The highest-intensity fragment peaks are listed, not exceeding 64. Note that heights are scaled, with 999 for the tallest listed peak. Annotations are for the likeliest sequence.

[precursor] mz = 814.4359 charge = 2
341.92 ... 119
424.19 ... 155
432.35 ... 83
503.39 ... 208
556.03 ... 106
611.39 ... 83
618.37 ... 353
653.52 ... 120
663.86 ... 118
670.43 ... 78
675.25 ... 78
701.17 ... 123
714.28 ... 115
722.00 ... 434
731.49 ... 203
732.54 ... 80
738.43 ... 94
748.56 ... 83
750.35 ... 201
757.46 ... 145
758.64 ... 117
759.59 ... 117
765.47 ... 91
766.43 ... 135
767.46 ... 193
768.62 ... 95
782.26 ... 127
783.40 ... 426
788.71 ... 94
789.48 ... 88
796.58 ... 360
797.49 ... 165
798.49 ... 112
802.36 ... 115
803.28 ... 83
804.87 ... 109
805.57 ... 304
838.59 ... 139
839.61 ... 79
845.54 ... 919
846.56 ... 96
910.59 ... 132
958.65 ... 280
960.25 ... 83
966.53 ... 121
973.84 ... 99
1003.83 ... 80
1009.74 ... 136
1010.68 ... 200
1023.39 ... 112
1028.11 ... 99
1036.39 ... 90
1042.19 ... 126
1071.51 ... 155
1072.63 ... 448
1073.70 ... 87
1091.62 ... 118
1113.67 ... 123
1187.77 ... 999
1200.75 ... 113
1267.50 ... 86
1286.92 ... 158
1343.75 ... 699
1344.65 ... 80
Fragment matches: 1187.77 y11, 845.54 y8, 1343.75 y13, 1072.63 y10, 722.00 y14²⁺, 783.40 b8, 618.37 y6, 805.57 precursor-H2O²⁺, 958.65 y9, 503.39 y5, 731.49 y7, 1010.68 b10, 766.43 b8-NH3, 846.56 y8 M+1, 765.47 b8-H2O, 1073.70 y10 M+1, 432.35 y4, 1344.65 y13 M+1, 732.54 y7 M+1, 670.43 b7
Putative peptide: (+57.02)-AGVGVDNINIDAATLK 55%; or something unlisted 45%
Neutral mass: 1626.857 Da

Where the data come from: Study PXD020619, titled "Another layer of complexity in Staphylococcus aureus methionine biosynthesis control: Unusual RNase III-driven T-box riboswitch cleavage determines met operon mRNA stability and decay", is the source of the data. The sample was prepared from Staphylococcus aureus subsp. aureus str. Newman. Experimental condition: strain: Newman; material: cells; medium: chemically defined medium without methionine; treatment: methionine addition after methionine deprivation; dose: 10 mM methionine; time: 60 min after methionine addition; method: Orbitrap Elite, label-free. Proteins were proteolysed with trypsin. Fragment ions were generated by CID. Fragment tolerance: 0.5 m/z.